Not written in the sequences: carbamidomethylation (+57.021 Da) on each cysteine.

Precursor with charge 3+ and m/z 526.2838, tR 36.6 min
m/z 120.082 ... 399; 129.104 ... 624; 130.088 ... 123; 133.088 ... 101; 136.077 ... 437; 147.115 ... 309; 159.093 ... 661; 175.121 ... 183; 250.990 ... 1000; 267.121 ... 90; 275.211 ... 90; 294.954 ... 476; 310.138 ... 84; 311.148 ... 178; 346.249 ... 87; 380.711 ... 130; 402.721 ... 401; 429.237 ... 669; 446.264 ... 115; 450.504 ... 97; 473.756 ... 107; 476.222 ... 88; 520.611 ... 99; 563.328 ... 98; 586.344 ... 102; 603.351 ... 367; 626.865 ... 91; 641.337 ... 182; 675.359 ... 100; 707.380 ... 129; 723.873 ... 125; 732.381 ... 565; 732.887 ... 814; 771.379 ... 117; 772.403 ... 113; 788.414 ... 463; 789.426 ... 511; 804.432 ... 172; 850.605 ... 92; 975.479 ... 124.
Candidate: INREQFWEQAKK (99%)
What each peak is:
m/z 120.08: F immonium
m/z 129.10: y1-H2O
m/z 130.09: y1-NH3
m/z 147.12: y1
m/z 159.09: W immonium
m/z 275.21: y2
m/z 346.25: y3
m/z 520.61: prec-NH3(3+)
m/z 603.35: y5
m/z 641.34: b5
m/z 675.36: y10(2+)
m/z 723.87: y11-NH3(2+)
m/z 732.38: y11(2+)
m/z 732.89: y11(2+)+i
m/z 771.38: b6-NH3
m/z 772.40: y6-NH3
m/z 788.41: b6
m/z 789.43: y6

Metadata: Sample species: Homo sapiens. Digestion was done with trypsin. Fragmentation type: HCD.